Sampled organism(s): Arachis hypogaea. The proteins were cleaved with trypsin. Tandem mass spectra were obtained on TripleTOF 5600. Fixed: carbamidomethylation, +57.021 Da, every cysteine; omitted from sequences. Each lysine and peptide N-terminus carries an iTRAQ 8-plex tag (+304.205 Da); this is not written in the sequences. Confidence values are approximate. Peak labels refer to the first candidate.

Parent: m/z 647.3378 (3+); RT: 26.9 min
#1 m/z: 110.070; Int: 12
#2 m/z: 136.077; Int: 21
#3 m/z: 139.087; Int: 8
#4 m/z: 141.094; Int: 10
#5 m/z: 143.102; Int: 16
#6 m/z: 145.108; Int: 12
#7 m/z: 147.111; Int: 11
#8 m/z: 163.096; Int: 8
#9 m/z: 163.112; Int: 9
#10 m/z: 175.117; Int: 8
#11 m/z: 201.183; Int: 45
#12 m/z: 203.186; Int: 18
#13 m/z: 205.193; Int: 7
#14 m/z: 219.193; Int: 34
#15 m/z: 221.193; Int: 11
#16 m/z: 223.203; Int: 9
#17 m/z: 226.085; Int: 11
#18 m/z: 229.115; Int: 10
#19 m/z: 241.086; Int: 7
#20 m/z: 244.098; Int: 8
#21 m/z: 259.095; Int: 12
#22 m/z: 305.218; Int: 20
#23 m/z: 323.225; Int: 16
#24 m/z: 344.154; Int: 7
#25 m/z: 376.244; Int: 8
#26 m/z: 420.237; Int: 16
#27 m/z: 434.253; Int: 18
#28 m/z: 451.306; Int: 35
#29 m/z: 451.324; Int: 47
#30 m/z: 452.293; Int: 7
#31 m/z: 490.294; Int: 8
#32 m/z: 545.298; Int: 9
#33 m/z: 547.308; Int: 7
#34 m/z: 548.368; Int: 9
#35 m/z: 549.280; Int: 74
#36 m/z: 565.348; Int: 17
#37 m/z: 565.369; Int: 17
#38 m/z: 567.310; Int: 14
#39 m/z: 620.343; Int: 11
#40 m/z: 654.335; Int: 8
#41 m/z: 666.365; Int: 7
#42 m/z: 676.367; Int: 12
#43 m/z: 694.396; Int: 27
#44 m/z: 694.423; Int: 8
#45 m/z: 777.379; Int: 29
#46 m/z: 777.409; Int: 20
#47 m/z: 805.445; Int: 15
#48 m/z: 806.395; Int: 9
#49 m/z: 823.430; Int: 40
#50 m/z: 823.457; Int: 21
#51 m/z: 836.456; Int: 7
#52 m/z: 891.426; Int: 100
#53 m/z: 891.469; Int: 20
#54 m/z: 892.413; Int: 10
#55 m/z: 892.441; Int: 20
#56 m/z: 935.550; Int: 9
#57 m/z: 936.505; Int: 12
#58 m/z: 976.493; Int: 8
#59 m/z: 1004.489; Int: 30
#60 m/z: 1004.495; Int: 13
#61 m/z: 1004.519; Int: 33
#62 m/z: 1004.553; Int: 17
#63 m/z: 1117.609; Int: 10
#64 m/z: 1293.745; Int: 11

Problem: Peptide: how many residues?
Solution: A total of 11 residues.

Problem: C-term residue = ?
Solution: The residue is lysine (K).

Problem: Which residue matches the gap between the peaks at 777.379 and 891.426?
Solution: A difference of 114.047 is observed; it matches asparagine (N), residue mass 114.043.

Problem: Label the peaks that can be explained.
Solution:
451.324,y1 +K
565.369,y2 +N
694.396,y3 +E
823.457,y4 +E
434.253,b1 +E
549.280,b2 +D
777.379,b4 +VE
891.426,b5 +N
1004.519,b6 +L
1117.609,b7 +I
805.445,y4-H2O

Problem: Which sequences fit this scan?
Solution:
#1 EDVENLIEENK	0.99